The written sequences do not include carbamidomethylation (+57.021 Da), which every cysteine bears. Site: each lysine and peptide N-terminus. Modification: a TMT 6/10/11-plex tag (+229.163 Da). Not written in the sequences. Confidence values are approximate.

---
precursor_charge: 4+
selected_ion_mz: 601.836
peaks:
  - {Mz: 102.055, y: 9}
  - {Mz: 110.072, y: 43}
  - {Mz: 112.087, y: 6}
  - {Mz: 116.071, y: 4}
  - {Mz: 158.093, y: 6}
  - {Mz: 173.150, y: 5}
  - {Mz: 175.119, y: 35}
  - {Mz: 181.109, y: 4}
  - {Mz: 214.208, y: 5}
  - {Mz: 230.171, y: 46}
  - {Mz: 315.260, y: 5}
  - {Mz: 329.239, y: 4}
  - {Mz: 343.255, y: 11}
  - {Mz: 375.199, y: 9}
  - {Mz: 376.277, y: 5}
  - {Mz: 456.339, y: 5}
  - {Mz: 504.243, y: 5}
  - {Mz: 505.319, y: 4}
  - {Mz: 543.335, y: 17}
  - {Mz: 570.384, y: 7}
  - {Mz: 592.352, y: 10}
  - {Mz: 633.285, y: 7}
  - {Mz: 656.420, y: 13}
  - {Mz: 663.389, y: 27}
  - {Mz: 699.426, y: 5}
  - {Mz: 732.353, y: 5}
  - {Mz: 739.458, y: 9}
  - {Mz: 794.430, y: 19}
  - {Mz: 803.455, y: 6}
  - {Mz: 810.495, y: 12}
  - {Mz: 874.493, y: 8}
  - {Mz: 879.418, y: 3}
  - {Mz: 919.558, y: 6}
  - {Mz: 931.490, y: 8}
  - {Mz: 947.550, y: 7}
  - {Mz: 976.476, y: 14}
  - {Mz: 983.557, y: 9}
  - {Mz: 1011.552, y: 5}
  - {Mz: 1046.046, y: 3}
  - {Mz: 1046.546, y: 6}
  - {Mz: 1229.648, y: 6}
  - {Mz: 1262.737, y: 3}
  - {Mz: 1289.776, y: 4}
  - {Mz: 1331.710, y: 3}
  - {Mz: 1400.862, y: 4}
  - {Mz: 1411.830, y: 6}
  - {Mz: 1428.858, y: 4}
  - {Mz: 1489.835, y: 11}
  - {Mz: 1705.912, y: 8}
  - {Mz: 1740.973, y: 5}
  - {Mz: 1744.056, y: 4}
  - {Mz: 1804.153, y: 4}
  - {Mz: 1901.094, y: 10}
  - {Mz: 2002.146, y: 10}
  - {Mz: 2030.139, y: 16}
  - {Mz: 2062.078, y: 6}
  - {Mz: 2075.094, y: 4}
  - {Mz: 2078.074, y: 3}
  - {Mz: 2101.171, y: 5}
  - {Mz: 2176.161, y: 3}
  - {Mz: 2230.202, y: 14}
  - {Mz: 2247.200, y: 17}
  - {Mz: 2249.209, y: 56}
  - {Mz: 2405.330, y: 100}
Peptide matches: {"LLNESEKRPFVEEAER": 0.99}
Elemental formula: C100[13C]8H176N26[15N]2O33; Theoretical neutral mass: 2403.3164 Da; Cleavages seen: 13 of 15; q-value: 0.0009; Species: Homo sapiens; Neutral mass: 2403.315 Da; Order not shown by the fragments: S5-E6, K7-R8
Matched peaks: 102.055 [E immonium], 112.087 [R-NH3 immonium], 158.093 [y1-NH3], 175.119 [y1], 230.171 [intact tag], 315.260 [a1], 343.255 [b1], 375.199 [y3], 456.339 [b2], 504.243 [y4], 570.384 [b3], 633.285 [y5], 699.426 [b4], 732.353 [y6], 879.418 [y7], 976.476 [y8], 1400.862 [a8], 1411.830 [b8-NH3], 1428.858 [b8], 1489.835 [y10], 1705.912 [y12], 1901.094 [b12], 2002.146 [a13], 2030.139 [b13], 2062.078 [y15], 2101.171 [b14], 2230.202 [b15]

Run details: Source species: Homo sapiens. Experimental condition: strain: iPSC line with NKX2-1 GFP and SFTPC tdTomato reporters; material: iPSC-derived alveolar epithelial type 2 cells; genotype: doxycycline-inducible KRAS G12D in AAVS1; extract: whole proteome; tmt mix: doxycycline vs vehicle. Digestion: trypsin. Spectra were acquired on Q Exactive HF-X. Note that fragments of known charge are reported as if singly charged.